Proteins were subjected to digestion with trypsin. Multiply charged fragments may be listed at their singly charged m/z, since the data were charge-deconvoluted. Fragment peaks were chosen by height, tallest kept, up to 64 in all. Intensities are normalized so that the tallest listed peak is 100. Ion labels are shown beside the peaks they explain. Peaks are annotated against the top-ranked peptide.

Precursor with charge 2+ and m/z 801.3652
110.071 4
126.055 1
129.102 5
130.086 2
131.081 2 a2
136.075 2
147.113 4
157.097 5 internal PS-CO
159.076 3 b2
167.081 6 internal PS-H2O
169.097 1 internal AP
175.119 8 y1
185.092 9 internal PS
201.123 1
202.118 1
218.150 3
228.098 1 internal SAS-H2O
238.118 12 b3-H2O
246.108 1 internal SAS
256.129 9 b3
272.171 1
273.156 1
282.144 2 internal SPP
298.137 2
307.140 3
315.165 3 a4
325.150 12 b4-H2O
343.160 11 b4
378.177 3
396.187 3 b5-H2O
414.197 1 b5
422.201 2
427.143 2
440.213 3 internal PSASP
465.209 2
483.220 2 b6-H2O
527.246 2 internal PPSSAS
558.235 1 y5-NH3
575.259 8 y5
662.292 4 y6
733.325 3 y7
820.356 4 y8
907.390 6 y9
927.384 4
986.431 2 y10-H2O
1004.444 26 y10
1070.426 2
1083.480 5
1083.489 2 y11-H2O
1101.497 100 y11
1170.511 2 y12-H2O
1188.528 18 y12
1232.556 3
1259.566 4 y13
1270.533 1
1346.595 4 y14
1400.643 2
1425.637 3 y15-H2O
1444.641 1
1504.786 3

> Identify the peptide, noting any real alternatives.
{"SAPSASPPSSASPGMDR": "99%"}

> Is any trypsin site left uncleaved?
There are none.

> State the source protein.
Ataxin-2-like protein isoform X1 (LOC118275231, A0A9R0EVJ8, Spodoptera frugiperda), residues 526 to 542 (shared; other genes: 1).

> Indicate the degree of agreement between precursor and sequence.
The error is +0.4 ppm, given a calculated m/z of 801.3648.